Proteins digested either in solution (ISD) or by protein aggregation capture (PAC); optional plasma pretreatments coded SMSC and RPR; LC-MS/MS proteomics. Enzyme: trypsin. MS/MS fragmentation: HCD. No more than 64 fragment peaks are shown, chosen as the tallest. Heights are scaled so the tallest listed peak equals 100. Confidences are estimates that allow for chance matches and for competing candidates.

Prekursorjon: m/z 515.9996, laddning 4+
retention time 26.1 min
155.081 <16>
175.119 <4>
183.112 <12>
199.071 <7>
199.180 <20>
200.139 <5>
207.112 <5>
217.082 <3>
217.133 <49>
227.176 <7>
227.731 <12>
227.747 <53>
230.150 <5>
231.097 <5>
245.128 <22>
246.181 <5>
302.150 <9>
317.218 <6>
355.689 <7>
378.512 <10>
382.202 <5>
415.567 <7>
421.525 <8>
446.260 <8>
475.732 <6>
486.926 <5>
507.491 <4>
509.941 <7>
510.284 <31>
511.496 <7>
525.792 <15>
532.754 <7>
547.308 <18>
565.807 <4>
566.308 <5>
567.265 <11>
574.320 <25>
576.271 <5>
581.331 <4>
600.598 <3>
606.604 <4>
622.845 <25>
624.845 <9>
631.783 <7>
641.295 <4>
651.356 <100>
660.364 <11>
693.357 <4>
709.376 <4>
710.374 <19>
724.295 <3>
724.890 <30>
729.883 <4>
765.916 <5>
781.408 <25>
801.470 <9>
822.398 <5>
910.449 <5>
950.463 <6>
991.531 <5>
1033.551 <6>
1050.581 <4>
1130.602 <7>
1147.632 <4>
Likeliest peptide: LLEAHEEQNSEAYTEAVK
How sure: firm
Other candidates: none close
Formula: C88H137N23O34
Precursor mass error: -0.3 ppm
Backbone bonds with an ion: 12 of 17
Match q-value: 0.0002
Precursor neutral mass: 2059.969 Da
Matched peaks: a2 = 199.180 | b2 = 227.176 | y2 = 246.181 | y3 = 317.218 | y6^2 = 355.689 | y7-18^2 = 382.202 | y4 = 446.260 | b8^2 = 475.732 | precursor-18^4 = 511.496 | b9^2 = 532.754 | y5 = 547.308 | b10-18^2 = 567.265 | b10^2 = 576.271 | b11-18^2 = 631.783 | b6 = 693.357 | y6 = 710.374 | y7 = 781.408 | b7 = 822.398 | y8 = 910.449 | b8 = 950.463